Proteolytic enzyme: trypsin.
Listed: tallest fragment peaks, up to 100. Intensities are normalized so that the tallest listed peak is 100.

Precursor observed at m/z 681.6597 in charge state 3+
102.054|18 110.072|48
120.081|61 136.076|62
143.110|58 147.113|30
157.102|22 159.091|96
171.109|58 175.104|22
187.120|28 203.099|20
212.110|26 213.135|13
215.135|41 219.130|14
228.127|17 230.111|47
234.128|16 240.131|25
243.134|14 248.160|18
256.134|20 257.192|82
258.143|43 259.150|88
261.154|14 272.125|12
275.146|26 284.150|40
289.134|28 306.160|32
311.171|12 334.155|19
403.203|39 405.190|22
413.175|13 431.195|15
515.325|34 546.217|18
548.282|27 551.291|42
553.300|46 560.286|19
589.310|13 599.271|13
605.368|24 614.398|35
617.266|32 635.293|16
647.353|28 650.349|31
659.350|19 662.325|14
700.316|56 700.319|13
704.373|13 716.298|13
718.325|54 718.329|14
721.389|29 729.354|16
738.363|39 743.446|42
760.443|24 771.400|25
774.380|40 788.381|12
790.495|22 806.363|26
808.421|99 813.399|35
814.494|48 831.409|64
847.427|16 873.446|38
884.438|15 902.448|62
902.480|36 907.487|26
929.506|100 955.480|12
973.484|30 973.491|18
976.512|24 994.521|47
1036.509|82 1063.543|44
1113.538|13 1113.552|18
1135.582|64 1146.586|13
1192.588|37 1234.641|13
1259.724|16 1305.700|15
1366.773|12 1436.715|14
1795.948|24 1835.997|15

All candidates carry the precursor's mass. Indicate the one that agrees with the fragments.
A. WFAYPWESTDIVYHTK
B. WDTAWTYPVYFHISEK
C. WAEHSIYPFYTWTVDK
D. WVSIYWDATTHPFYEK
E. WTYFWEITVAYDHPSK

A, peptide WFAYPWESTDIVYHTK. Matched b and y ions: 11 for A, 2 for B, 1 for C, 2 for D and 1 for E.

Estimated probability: 99%
Annotation: imm(W) (159.091), imm(Y) (136.076), imm(F) (120.081), imm(H) (110.072), y9 (1063.543), y12++ (738.363), y10 (1192.588), a2 (306.160), y1 (147.113), y5 (647.353), y4 (548.282), y8 (976.512), y6 (760.443), b3 (405.190), b2 (334.155), y2 (248.160), imm(E) (102.054), y12-H2O++ (729.354)